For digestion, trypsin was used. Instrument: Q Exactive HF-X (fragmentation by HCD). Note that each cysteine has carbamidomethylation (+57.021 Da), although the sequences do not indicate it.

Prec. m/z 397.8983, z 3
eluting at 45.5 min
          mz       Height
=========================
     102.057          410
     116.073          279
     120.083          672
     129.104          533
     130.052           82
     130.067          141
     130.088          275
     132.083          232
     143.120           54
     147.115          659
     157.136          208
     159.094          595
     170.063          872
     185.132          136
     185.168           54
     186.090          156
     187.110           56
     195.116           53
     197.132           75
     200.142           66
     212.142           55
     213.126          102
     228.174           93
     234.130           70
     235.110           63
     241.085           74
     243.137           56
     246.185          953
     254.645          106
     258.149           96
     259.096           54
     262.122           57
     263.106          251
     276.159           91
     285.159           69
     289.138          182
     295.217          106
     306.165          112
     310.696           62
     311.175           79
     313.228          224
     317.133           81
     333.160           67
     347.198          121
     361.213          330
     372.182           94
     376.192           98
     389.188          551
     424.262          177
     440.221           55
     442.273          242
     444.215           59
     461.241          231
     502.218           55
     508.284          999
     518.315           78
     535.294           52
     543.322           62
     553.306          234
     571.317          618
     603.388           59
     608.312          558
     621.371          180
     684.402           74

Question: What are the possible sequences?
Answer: {"KAIEEIFDVK": "secure, 99%"}

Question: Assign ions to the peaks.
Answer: 102.057: E immonium; 120.083: F immonium; 129.104: y1-H2O; 130.088: y1-NH3; 147.115: y1; 157.136: int AI-CO; 185.132: int AI; 200.142: b2; 213.126: b4-NH3 2+; 228.174: y2-H2O; 235.110: int FD-CO; 241.085: int EE-H2O; 243.137: int IE; 246.185: y2; 254.645: y4 2+; 259.096: int EE; 263.106: int FD; 295.217: b3-H2O; 313.228: b3; 361.213: y3; 372.182: int IEE; 376.192: int IFD; 424.262: b4-H2O; 442.273: b4; 508.284: y4; 543.322: a5; 553.306: b5-H2O; 571.317: b5; 621.371: y5; 684.402: b6

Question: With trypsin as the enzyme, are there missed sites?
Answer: The sequence shows 1: after K1.

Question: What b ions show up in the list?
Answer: b2, b3, b4, b5 and b6.